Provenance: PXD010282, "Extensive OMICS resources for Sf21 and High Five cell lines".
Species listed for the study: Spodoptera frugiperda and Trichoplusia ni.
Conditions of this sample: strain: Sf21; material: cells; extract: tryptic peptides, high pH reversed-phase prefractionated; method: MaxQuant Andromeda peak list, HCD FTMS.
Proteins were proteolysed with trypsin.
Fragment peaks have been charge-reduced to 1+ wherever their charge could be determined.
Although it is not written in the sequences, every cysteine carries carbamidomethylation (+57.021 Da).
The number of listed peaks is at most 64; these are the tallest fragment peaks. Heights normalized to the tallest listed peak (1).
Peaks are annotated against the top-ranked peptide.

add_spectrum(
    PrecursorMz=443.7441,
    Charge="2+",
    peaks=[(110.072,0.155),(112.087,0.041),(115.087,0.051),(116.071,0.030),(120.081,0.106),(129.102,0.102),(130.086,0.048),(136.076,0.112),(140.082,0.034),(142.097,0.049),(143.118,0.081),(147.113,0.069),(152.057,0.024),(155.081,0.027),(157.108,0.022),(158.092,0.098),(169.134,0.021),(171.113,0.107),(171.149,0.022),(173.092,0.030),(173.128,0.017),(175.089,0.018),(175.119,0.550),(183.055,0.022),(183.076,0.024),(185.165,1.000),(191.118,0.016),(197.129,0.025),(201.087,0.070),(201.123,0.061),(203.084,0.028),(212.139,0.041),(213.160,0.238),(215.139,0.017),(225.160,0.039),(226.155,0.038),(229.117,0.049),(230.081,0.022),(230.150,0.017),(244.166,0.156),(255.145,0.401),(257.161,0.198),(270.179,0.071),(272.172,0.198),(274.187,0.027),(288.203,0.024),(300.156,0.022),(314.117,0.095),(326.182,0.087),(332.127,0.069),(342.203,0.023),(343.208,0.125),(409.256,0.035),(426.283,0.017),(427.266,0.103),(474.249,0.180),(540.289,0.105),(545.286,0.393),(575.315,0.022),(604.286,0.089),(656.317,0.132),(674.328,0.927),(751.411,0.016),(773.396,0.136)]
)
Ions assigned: 175.119: y1+ +R, 272.172: y2+ +P, 343.208: y3+ +A, 474.249: y4+ +M, 545.286: y5+ +A, 674.328: y6+ +E, 773.396: y7+ +V, 213.160: b2+ +LV, 342.203: b3+ +E, 157.108: y1-H2O+, 158.092: y1-NH3+, 255.145: y2-NH3+, 326.182: y3-NH3+, 229.117: y4-NH3++, 656.317: y6-H2O+, 185.165: a2+, 173.092: internal EA-CO, 175.089: internal AM-CO, 183.076: internal EA-H2O, 201.087: internal EA, 203.084: internal AM, 300.156: internal VEA, 314.117: internal EAM-H2O, 332.127: internal EAM, 112.087: imm. R-NH3
Matches: {"LVEAMAPR": "very strong, 99%"}
Elemental formula: C38H67N11O11S; Theoretical neutral mass: 885.4742 Da; Share of listed intensity explained: 69%; Cleavages seen: 7 of 7; Precursor neutral mass: 885.474 Da; Stretches of unproven order: none